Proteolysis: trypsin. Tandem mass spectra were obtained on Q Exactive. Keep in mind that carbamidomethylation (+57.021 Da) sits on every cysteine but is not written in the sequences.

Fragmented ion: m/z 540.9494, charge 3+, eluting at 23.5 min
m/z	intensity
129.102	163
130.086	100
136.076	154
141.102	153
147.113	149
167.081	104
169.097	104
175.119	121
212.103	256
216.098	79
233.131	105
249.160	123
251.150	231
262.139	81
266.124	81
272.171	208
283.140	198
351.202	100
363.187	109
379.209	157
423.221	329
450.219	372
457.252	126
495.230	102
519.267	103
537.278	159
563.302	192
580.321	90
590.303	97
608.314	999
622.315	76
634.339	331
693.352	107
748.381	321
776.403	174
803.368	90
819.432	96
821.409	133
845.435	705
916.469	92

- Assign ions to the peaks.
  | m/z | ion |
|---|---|
| 608.314 | b6 |
| 845.435 | y8 |
| 450.219 | y4 |
| 634.339 | y6 |
| 423.221 | y8 2+ |
| 748.381 | y7 |
| 212.103 | internal PN |
| 251.150 | b2 |
| 283.140 | internal APN |
| 563.302 | y5 |
| 776.403 | b8 |
| 129.102 | y1-H2O |
| 537.278 | b5 |
| 379.209 | b3 |
| 141.102 | internal AP-CO |
| 147.113 | y1 |
| 363.187 | y3 |
| 169.097 | internal AP |
| 519.267 | b5-H2O |
| 130.086 | y1-NH3 |
| 590.303 | b6-H2O |
| 916.469 | y9 |
| 580.321 | a6 |
| 262.139 | y2 |
| 266.124 | internal HQ |
| 216.098 | internal QS |

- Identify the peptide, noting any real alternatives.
  LHQSAAPAPNALSTDK
Estimated confidence: 99%

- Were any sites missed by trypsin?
  None present.

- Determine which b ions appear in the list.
  b2, b3, b5, b6 and b8.